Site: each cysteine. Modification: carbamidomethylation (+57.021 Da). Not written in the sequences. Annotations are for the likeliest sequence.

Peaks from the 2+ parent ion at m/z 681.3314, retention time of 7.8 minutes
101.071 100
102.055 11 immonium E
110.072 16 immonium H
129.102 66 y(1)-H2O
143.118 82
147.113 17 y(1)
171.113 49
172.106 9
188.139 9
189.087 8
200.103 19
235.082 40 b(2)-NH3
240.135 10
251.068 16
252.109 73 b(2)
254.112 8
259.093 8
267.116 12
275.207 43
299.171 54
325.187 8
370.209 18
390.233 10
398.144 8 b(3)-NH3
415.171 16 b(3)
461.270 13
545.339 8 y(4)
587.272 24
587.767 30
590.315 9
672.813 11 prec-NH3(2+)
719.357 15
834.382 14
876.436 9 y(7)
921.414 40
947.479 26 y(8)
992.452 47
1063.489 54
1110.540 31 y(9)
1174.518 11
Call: NHYASN[+0.9840]EIREK - more likely than not, 80%; or none of these - less likely, 20%

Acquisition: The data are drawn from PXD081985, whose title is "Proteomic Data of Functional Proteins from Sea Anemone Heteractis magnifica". Digestion of the proteins employed trypsin. Spectra were acquired by HCD fragmentation; the instrument was Q Exactive.